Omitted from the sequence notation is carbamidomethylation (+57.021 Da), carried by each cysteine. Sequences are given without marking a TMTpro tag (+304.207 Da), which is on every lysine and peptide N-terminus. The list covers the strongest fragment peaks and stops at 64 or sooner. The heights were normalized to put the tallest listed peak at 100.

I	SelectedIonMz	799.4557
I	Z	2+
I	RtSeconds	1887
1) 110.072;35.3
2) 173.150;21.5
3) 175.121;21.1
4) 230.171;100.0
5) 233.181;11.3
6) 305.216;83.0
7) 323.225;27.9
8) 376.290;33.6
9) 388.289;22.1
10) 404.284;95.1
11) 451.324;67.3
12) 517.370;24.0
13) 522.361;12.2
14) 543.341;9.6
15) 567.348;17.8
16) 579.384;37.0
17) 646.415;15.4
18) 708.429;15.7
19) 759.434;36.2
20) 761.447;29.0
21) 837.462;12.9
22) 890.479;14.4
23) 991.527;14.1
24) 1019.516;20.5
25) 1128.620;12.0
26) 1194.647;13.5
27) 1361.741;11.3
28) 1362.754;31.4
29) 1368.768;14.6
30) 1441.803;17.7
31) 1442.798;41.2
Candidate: VLEDEEGAK
Certainty: 99%
Formula: C57[13C]14H118N12[15N]4O24
Calculated monoisotopic mass: 1596.8856 Da
Precursor mass error: +7.0 ppm
Bond coverage: 8 of 8
Protein: Exosome complex exonuclease RRP42 (Exosc7, Q9D0M0)
Residues: 170-178
Neutral mass: 1596.897 Da
Peak labels:
y1+ 451.324
y2+ 522.361
y3+ 579.384
y4+ 708.429
y5+ 837.462
y8+ 1194.647
b1+ 404.284
b2+ 517.370
b3+ 646.415
b4+ 761.447
b5+ 890.479
b6+ 1019.516
a1+ 376.290
whole tag 305.216

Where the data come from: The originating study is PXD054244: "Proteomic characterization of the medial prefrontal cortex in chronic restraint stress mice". The sample was taken from Mus musculus. Recorded for this sample: material: medial prefrontal cortex. Proteolysis was carried out with trypsin. Tandem mass spectra were obtained on Orbitrap Fusion Lumos.